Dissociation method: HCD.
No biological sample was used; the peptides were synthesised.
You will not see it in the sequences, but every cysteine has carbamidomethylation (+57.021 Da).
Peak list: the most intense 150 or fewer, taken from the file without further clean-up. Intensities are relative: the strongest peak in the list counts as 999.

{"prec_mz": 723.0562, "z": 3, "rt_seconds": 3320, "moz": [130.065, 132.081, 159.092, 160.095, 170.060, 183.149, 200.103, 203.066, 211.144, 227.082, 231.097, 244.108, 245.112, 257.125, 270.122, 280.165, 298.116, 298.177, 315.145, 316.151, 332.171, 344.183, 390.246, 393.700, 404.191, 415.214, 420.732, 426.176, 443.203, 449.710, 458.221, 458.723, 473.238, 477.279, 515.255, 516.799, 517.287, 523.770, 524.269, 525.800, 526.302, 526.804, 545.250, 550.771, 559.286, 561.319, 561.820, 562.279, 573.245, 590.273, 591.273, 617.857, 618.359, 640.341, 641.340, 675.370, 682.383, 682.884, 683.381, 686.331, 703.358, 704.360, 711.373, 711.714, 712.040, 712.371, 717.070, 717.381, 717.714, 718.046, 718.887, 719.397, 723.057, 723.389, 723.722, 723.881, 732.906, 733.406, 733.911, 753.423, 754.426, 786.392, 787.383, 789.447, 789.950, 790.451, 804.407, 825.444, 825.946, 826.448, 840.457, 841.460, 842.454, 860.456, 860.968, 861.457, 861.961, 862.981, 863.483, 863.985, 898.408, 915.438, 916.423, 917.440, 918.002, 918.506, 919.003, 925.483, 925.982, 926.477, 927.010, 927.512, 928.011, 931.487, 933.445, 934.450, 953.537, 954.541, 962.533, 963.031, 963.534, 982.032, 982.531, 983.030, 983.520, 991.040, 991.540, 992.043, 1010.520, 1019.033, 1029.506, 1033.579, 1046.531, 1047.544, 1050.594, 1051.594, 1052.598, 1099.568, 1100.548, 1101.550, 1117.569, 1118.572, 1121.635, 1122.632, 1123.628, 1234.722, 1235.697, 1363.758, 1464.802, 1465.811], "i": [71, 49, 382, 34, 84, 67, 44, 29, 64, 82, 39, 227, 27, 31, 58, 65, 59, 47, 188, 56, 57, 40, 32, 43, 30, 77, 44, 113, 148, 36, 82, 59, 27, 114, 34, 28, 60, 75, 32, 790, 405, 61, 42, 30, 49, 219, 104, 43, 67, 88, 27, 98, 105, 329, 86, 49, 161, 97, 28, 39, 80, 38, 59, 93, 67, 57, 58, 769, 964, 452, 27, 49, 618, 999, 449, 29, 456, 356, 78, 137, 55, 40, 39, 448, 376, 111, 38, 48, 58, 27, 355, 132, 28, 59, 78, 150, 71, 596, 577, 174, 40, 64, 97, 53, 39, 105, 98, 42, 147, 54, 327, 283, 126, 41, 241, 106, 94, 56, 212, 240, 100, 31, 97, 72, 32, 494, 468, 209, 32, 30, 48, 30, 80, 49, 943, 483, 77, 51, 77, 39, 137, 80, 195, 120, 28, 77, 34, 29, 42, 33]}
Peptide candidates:
#1 WGAQFLTELAPLSIYSSRK (confidence 99%)
Mods: none; Mass error: -0.3 ppm; Cleavages seen: 16 of 18
Fragment ions:
  159.092 immonium W
  160.095 immonium W M+1
  183.149 int(PL-28)
  200.103 int(AQ)
  211.144 int(PL)
  231.097 int(TE)
  244.108 b2
  245.112 b2 M+1
  257.125 int(GAQ)
  280.165 int(PLS-18)
  298.177 int(PLS)
  315.145 b3
  316.151 b3 M+1
  344.183 int(LTE)
  390.246 y3
  404.191 int(GAQF)
  420.732 y7^2
  426.176 b4-17
  443.203 b4
  477.279 y4
  516.799 y9-18^2
  517.287 y9-17^2
  525.800 y9^2
  526.302 y9^2 M+1
  526.804 y9^2 M+2
  561.319 y10^2
  561.820 y10^2 M+1
  562.279 a5
  573.245 b5-17
  590.273 b5
  591.273 b5 M+1
  617.857 y11^2
  618.359 y11^2 M+1
  640.341 y5
  641.340 y5 M+1
  682.383 y12^2
  682.884 y12^2 M+1
  683.381 y12^2 M+2
  686.331 b6-17
  703.358 b6
  704.360 b6 M+1
  717.381 precursor-17^3
  717.714 precursor-17^3 M+1
  718.046 precursor-17^3 M+2
  723.057 precursor^3
  723.389 precursor^3 M+1
  723.722 precursor^3 M+2
  732.906 y13^2
  733.406 y13^2 M+1
  733.911 y13^2 M+2
  753.423 y6
  754.426 y6 M+1
  786.392 b7-18
  787.383 b7-17
  789.447 y14^2
  789.950 y14^2 M+1
  790.451 y14^2 M+2
  804.407 b7
  840.457 y7
  841.460 y7 M+1
  862.981 y15^2
  863.483 y15^2 M+1
  863.985 y15^2 M+2
  915.438 b8-18
  916.423 b8-17
  918.002 y16-18^2
  918.506 y16-17^2
  919.003 y16-17^2 M+1
  927.010 y16^2
  927.512 y16^2 M+1
  928.011 y16^2 M+2
  933.445 b8
  934.450 b8 M+1
  953.537 y8
  954.541 y8 M+1
  962.533 y17^2
  963.031 y17^2 M+1
  963.534 y17^2 M+2
  982.032 y18-18^2
  982.531 y18-17^2
  983.030 y18-17^2 M+1
  991.040 y18^2
  991.540 y18^2 M+1
  992.043 y18^2 M+2
  1029.506 b9-17
  1046.531 b9
  1050.594 y9
  1051.594 y9 M+1
  1052.598 y9 M+2
  1100.548 b10-17
  1101.550 b10-17 M+1
  1117.569 b10
  1118.572 b10 M+1
  1121.635 y10
  1122.632 y10 M+1
  1123.628 y10 M+2
  1234.722 y11
  1363.758 y12
  1464.802 y13
  1465.811 y13 M+1